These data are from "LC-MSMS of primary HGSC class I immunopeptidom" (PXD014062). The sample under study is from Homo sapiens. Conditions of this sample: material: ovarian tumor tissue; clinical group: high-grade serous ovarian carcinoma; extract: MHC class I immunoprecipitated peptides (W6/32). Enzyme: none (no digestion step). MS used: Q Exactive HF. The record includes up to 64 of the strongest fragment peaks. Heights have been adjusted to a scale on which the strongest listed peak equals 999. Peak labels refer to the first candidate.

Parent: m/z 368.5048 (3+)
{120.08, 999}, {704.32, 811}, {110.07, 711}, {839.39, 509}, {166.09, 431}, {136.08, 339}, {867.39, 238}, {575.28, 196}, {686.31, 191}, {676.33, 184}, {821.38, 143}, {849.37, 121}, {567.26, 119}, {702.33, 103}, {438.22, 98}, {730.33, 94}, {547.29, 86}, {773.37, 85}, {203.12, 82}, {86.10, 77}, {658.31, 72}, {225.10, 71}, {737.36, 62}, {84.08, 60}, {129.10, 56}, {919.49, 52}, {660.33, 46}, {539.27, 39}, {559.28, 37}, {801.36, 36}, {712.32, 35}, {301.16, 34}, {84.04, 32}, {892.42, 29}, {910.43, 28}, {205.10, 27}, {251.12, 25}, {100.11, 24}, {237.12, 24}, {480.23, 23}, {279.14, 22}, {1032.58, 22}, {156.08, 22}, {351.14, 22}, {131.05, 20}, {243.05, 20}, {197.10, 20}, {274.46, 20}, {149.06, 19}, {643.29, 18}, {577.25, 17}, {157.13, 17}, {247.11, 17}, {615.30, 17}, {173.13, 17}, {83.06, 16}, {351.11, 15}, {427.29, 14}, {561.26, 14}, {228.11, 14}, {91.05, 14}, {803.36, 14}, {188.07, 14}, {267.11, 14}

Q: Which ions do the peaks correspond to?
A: y(1) = 166.09, y(2) = 237.12, b(2) = 225.10, b(4) = 438.22, b(5) = 575.28, b(6) = 704.32, b(5)-H2O++ = 279.14, b(6)-H2O = 686.31, b(7)-H2O = 849.37, a(2) = 197.10, a(5) = 547.29, a(6) = 676.33, internal-HE = 267.11, internal-SGR = 301.16, internal-GRHE = 480.23, E-H2O immonium = 84.04, H immonium = 110.07, F immonium = 120.08, Y immonium = 136.08

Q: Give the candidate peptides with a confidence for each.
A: HSGRHEYAF (0.99)

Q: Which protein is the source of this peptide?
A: Arrestin domain-containing protein 3 (ARRDC3, Q96B67), residues 106 to 114.

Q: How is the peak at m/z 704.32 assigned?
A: The m/z 704.32 peak is b(6), meaning the first 6 residues (HSGRHE), charge 1+.

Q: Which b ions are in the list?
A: b2, b4, b5 and b6.